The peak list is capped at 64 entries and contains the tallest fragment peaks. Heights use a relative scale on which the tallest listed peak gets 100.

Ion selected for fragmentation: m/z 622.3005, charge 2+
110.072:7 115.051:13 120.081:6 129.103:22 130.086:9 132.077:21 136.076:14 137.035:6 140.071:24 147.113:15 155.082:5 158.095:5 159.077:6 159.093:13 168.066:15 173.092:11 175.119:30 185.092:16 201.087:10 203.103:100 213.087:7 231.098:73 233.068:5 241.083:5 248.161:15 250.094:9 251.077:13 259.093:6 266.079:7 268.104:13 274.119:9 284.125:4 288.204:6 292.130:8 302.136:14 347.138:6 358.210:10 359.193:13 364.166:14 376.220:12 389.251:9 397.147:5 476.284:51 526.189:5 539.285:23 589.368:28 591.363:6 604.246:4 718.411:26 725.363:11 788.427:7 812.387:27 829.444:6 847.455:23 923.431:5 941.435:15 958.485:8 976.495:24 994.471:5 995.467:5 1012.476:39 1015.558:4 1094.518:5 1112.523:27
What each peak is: 175.12 is y1; 288.20 is y2; 389.25 is y3; 476.28 is y4; 589.37 is y5; 718.41 is y6; 847.46 is y7; 976.50 is y8; 268.10 is b2; 397.15 is b3; 526.19 is b4; 158.10 is y1-NH3; 829.44 is y7-H2O; 958.49 is y8-H2O; 1112.52 is y9-NH3; 250.09 is b2-H2O; 251.08 is b2-NH3; 110.07 is imm. H
Sequences that fit:
  NH[Oxidation]EEEISTLR (prob. 75%)
  something else (prob. 25%)

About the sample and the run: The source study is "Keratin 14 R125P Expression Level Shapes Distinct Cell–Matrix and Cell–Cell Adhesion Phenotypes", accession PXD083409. Taxon: Homo sapiens. The sample: material: integrin adhesion complexes from keratinocytes; time: 72 h culture; extract: DTBP-crosslinked integrin adhesion complex isolation, in-gel trypsin digestion. Digestion enzyme: trypsin. Mass spectrometer: Q Exactive HF.